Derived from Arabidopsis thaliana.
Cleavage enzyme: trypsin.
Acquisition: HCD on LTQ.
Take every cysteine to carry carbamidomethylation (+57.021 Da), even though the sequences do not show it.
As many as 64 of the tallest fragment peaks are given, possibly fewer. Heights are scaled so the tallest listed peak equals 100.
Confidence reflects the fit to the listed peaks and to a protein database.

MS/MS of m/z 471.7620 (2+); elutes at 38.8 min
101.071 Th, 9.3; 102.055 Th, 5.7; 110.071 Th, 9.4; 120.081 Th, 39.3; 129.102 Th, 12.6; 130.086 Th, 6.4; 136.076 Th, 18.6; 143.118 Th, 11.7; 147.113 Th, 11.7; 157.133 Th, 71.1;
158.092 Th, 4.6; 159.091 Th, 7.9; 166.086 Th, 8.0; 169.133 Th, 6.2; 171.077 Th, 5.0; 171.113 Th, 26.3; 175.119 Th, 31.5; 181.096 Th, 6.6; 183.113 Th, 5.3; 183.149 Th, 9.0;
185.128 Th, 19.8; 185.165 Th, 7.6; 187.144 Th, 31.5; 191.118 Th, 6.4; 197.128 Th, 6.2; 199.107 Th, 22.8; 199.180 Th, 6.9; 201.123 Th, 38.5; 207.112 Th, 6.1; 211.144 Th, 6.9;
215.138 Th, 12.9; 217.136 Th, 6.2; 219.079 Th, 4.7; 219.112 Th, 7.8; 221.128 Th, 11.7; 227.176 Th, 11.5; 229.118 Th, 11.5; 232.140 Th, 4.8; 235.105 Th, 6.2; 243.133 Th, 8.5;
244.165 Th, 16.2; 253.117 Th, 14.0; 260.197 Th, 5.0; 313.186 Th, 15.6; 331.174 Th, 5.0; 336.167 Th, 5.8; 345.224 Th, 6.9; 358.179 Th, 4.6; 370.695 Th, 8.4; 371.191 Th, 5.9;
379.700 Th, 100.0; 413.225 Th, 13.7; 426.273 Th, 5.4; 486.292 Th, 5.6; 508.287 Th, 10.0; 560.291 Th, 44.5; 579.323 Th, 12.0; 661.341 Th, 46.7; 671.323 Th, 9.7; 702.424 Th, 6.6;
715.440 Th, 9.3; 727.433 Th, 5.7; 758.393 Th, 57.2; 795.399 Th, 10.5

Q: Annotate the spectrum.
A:
| m/z | ion |
|---|---|
| 175.119 | y1 |
| 413.225 | y3 |
| 560.291 | y4 |
| 661.341 | y5 |
| 331.174 | y5++ |
| 758.393 | y6 |
| 379.700 | y6++ |
| 185.128 | b2 |
| 158.092 | y1-NH3 |
| 370.695 | y6-H2O++ |
| 371.191 | y6-NH3++ |
| 157.133 | a2 |
| 171.113 | PT-CO internal |
| 181.096 | PT-H2O internal |
| 183.149 | LP-CO internal |
| 199.107 | PT internal |
| 211.144 | LP internal |
| 110.071 | imm H |
| 120.081 | imm F |

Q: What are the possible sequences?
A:
* ALPTFTHR (prob. 0.98)

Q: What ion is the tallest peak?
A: Assignment for m/z 379.700: y6++, i.e. the last 6 residues (PTFTHR), charge 2+.

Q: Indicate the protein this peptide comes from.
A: Pathogenesis-related thaumatin superfamily protein (At2g28790, A0A1P8B068), residues 83 to 90; the same sequence is also encoded elsewhere (other genes: 2).

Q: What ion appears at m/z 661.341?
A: The peak at m/z 661.341 is assigned to y5, which represents the last 5 residues (TFTHR), charge 1+.